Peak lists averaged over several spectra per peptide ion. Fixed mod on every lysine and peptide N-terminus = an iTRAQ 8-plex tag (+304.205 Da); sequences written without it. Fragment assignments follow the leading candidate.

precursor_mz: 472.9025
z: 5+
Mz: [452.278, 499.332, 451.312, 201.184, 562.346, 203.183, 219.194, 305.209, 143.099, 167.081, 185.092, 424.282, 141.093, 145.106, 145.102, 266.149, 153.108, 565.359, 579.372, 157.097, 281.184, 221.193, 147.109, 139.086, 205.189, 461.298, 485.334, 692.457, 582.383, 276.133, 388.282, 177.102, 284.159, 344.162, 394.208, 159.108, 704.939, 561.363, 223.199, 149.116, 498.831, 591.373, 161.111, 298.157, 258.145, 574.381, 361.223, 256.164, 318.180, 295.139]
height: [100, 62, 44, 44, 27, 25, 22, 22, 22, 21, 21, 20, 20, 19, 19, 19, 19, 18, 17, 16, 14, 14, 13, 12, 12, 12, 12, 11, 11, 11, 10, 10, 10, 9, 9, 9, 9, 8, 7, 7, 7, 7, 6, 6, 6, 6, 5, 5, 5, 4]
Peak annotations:
b1	452.278
b3²⁺	499.332
y1	451.312
y2-NH3	562.346
whole tag	305.209
a1	424.282
internal PSV-H2O	266.149
b2	565.359
y2	579.372
y3	692.457
internal AGF	276.133
internal PSV	284.159
b8²⁺	704.939
y2-H2O	561.363
b5²⁺	591.373
internal SVA	258.145
internal GFL	318.180
Peptide candidates:
  FLKPSVAGFLLQK, probability 0.99
Molecular formula: C92[13C]21H186N25[15N]3O25 | Calculated monoisotopic mass: 2359.4760 Da | Bonds covered: 8 of 12 | Residues the ladder does not order: P4-S5, V6-G8, F9-L10

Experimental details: This sample is of Arabidopsis thaliana origin. Which fragmentation method? HCD.